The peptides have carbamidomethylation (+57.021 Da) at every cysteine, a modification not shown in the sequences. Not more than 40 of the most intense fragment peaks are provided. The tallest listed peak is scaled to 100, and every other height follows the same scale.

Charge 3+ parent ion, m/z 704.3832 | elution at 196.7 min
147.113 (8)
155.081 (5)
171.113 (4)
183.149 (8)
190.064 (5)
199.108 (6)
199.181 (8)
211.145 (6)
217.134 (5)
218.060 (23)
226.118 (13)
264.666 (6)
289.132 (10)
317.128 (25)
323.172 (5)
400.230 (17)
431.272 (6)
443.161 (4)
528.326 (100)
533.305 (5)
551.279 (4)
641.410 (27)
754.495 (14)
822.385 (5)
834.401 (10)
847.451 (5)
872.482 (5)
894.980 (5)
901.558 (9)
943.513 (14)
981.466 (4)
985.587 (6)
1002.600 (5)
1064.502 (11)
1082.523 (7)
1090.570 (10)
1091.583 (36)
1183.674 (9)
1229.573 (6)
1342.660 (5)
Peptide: AGPPPIQDGEFTFLLPAGRK - 99%
Modifications: none
Share of listed intensity explained: 53%
Protein: Transmembrane emp24 domain-containing protein 1 (TMED1, Q13445)
Position in protein: 24-43
Observed mass: 2110.128 Da
Order taken from the database: A1-P3, P5-I6, Q7-F11, A17-R19
Peak annotations:
147.113 (8) y1
155.081 (5) GP internal
171.113 (4) ?
183.149 (8) PI-CO internal
190.064 (5) ?
199.108 (6) ?
199.181 (8) ?
211.145 (6) PI internal
217.134 (5) ?
218.060 (23) ?
226.118 (13) b3
264.666 (6) y5++
289.132 (10) ?
317.128 (25) ?
323.172 (5) b4
400.230 (17) ?
431.272 (6) y4
443.161 (4) ?
528.326 (100) y5
533.305 (5) b6
551.279 (4) PPIQD internal
641.410 (27) y6
754.495 (14) y7
822.385 (5) ?
834.401 (10) ?
847.451 (5) ?
872.482 (5) ?
894.980 (5) y16++
901.558 (9) y8
943.513 (14) y17++
981.466 (4) ?
985.587 (6) y9-NH3
1002.600 (5) y9
1064.502 (11) ?
1082.523 (7) ?
1090.570 (10) ?
1091.583 (36) ?
1183.674 (9) ?
1229.573 (6) ?
1342.660 (5) ?

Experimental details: Sample: Homo sapiens. Sample conditions: material: cell line; strain: JHOS2. MS2 fragmentation method: HCD.